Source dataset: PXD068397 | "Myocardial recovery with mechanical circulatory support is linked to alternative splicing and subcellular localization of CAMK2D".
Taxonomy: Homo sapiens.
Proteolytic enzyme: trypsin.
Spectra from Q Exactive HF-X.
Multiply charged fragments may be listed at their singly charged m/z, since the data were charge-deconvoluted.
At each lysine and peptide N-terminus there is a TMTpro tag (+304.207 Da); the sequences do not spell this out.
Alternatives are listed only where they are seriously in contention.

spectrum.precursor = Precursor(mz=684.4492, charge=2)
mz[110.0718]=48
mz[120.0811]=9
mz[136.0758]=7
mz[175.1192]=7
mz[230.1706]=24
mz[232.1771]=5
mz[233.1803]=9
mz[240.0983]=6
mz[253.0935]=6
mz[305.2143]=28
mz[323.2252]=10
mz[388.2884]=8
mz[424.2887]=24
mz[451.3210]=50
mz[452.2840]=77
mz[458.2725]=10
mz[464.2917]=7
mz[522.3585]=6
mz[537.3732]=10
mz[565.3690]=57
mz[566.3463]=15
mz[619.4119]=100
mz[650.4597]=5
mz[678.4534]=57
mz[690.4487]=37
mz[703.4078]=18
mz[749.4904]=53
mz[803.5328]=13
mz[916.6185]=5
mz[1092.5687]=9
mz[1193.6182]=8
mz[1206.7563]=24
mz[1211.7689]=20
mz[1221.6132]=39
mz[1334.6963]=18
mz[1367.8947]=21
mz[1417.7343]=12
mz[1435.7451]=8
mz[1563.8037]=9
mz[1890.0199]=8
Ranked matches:
  FILAPAK (secure)
Modifications: only the fixed ones
Matched intensity: 62%
Bond coverage: 6 of 6
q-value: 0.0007
Protein: Prolyl 4-hydroxylase subunit alpha-1 (P4HA1, P13674)
Position in protein: 321-327
Species: Homo sapiens
Residues whose order the peaks leave open: none
Annotation: 451.3210 (y1), 522.3585 (y2), 619.4119 (y3), 690.4487 (y4), 803.5328 (y5), 916.6185 (y6), 452.2840 (b1), 565.3690 (b2), 678.4534 (b3), 749.4904 (b4), 424.2887 (a1), 537.3732 (a2), 650.4597 (a3), 1367.8947 (parent), 120.0811 (imm F), 305.2143 (tag ion)